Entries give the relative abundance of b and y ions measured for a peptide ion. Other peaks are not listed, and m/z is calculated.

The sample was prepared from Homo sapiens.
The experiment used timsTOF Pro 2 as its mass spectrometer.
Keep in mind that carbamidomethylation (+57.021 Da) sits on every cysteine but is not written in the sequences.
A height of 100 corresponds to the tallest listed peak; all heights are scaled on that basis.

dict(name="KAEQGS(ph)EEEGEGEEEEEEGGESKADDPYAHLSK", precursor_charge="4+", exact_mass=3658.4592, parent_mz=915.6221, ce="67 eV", mz=np.array([815.441, 1045.961, 408.224, 465.738, 534.698, 981.440, 916.919, 1068.388, 852.397, 1116.532, 939.346, 1110.482, 759.365, 234.145, 329.182, 563.208, 1254.452, 555.325, 1175.004, 1296.546, 666.333, 656.240, 1268.036, 930.468, 347.229, 622.817, 1125.410, 484.288, 1311.474, 558.770, 514.262, 200.139, 1203.514, 457.241, 1272.474, 1440.516, 718.388, 1045.495, 914.326, 787.876, 1331.659, 810.303, 720.762, 1471.546, 1956.687, 681.260, 1569.559, 1574.745, 1698.601]), intensity=np.array([100, 80, 78, 72, 67, 62, 60, 58, 57, 54, 51, 49, 46, 45, 43, 41, 41, 38, 37, 37, 35, 34, 34, 33, 33, 33, 33, 32, 30, 30, 29, 27, 27, 26, 26, 26, 25, 24, 21, 20, 17, 15, 13, 13, 13, 12, 6, 4, 4]), ion=["y7", "y19^2", "y7^2", "y8^2", "b9^2", "y18^2", "y17^2", "b9", "y16^2", "y10", "b8", "y20^2", "y14^2", "y2", "b3", "b10^2", "b11", "y5", "y21^2", "y24^2", "y12^2", "b12^2", "y23^2", "y8", "y3", "y11^2", "b10", "y4", "b12", "y10^2", "b5", "b2", "y22^2", "b4", "b23^2", "b13", "y6", "y9", "b16^2", "y15^2", "y12", "b7", "b13^2", "b27^2", "b17", "b6", "b14", "y15", "b15"])

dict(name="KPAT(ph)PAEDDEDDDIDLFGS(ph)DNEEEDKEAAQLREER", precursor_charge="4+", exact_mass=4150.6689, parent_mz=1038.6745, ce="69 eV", mz=np.array([740.262, 433.204, 304.162, 615.333, 854.317, 1092.956, 923.432, 737.368, 775.339, 672.847, 415.728, 1166.490, 297.192, 486.765, 980.946, 972.522, 551.286, 682.748, 866.411, 503.200, 589.305, 625.235, 226.155, 1280.545, 910.859, 1223.032, 1005.392, 567.721, 1064.445, 1229.660, 1337.087, 451.246, 890.366, 351.698, 478.206, 1479.516, 1462.016, 1473.729, 796.804, 1592.600, 1249.462, 646.296, 901.485, 1101.565, 1820.711, 801.890, 830.448, 1344.687, 1210.938, 984.393, 1590.584, 1364.489, 1134.435, 702.389, 1452.114, 1153.917, 1967.779, 1404.502, 1707.627, 1012.904, 1509.628, 1631.663]), intensity=np.array([100, 61, 53, 48, 45, 41, 35, 35, 29, 26, 25, 23, 23, 23, 22, 21, 21, 20, 19, 19, 19, 19, 19, 18, 18, 17, 15, 15, 15, 14, 14, 14, 14, 13, 13, 13, 12, 12, 12, 12, 12, 11, 11, 11, 11, 10, 10, 9, 9, 8, 8, 7, 7, 6, 6, 6, 5, 5, 5, 4, 4, 3]), ion=["b13^2", "y3", "y2", "y10^2", "b15^2", "y18^2", "y15^2", "y12^2", "b7", "y11^2", "y6^2", "y19^2", "b3", "y8^2", "y16^2", "y8", "y9^2", "b12^2", "y14^2", "b9^2", "y4", "b11^2", "b2", "y21^2", "b16^2", "y20^2", "b9", "b10^2", "y17^2", "y10", "y22^2", "y7^2", "b8", "y5^2", "b4", "b13", "b25^2", "y12", "b14^2", "b14", "b11", "b6", "y7", "y9", "b16", "y13^2", "y6", "y11", "b21^2", "b17^2", "b27^2", "b12", "b10", "y5", "y24^2", "b20^2", "b17", "b24^2", "b15", "b18^2", "y25^2", "y27^2"])

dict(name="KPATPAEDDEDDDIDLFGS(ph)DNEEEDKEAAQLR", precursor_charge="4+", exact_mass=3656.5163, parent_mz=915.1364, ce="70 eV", mz=np.array([558.336, 815.473, 398.240, 687.378, 700.278, 930.500, 487.299, 1399.550, 814.334, 1059.543, 695.372, 925.426, 959.397, 1073.452, 716.339, 416.262, 566.330, 810.399, 288.203, 885.863, 297.192, 1188.585, 1015.939, 594.796, 1169.496, 1054.469, 226.155, 857.352, 659.318, 773.853, 408.240, 1284.523, 642.765, 527.738, 756.820, 1302.535, 1627.661, 1512.634, 585.251, 530.275, 465.754, 463.217, 1317.628, 405.703, 248.150, 348.190, 175.119, 1187.508, 495.293, 244.153, 870.876, 1630.649, 1056.420, 1245.021, 1917.786, 1740.745, 1129.994, 1364.519, 1546.698, 944.410, 1431.671, 1546.604, 1424.569, 1713.696, 1770.718, 1887.813, 1235.476]), intensity=np.array([100, 86, 84, 79, 56, 49, 47, 46, 45, 41, 38, 37, 36, 31, 31, 31, 31, 30, 22, 22, 19, 17, 16, 15, 14, 14, 14, 14, 13, 13, 13, 12, 11, 11, 10, 10, 10, 9, 9, 9, 9, 8, 8, 8, 7, 7, 7, 6, 6, 5, 5, 5, 5, 4, 4, 3, 3, 3, 3, 3, 2, 2, 2, 2, 2, 2, 1]), ion=["y5", "y7", "b4", "y6", "b13^2", "y8", "y4", "b13", "b15^2", "y9", "b7", "b9", "y16^2", "y18^2", "y12^2", "y3", "b6", "b8", "y2", "y15^2", "b3", "y10", "y17^2", "y10^2", "b11", "b10", "b2", "y14^2", "y11^2", "y13^2", "y7^2", "b12", "b12^2", "b10^2", "b14^2", "y22^2", "b15", "b14", "b11^2", "y9^2", "y8^2", "b9^2", "y11", "b8^2", "b5^2", "b7^2", "y1", "y20^2", "b5", "y4^2", "b16^2", "y28^2", "b19^2", "y21^2", "y16", "b16", "y19^2", "b24^2", "y13", "b17^2", "y12", "y26^2", "y24^2", "y14", "y15", "b17", "b22^2"])

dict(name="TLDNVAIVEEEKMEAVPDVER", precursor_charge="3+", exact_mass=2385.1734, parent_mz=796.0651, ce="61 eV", mz=np.array([403.230, 727.398, 830.398, 615.310, 922.459, 1045.498, 614.314, 1086.528, 518.257, 886.940, 1029.015, 330.166, 1431.678, 1173.593, 587.300, 543.277, 1560.721, 304.162, 801.390, 714.378, 1302.636, 914.458, 1772.874, 1659.789, 651.822, 671.348, 785.415]), intensity=np.array([100, 81, 61, 61, 60, 60, 55, 55, 51, 51, 51, 50, 49, 46, 41, 39, 39, 38, 36, 35, 28, 22, 18, 16, 11, 11, 9]), ion=["y3", "b7", "y14^2", "y5", "y16^2", "y9", "b6", "y19^2", "y4", "y15^2", "y18^2", "b3", "y12", "y10", "y10^2", "b5", "y13", "y2", "b14^2", "y6", "y11", "y8", "y15", "y14", "y11^2", "b12^2", "y7"])

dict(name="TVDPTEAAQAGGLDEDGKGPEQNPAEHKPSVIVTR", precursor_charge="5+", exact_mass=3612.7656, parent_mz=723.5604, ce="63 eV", mz=np.array([899.567, 450.287, 667.383, 929.992, 375.235, 1236.706, 714.330, 771.472, 643.293, 1036.626, 1165.669, 587.388]), intensity=np.array([100, 86, 81, 69, 60, 50, 48, 47, 44, 39, 30, 14]), ion=["y8", "y8^2", "y12^2", "y17^2", "y3", "y11", "b7", "y7", "b6", "y9", "y10", "y5"])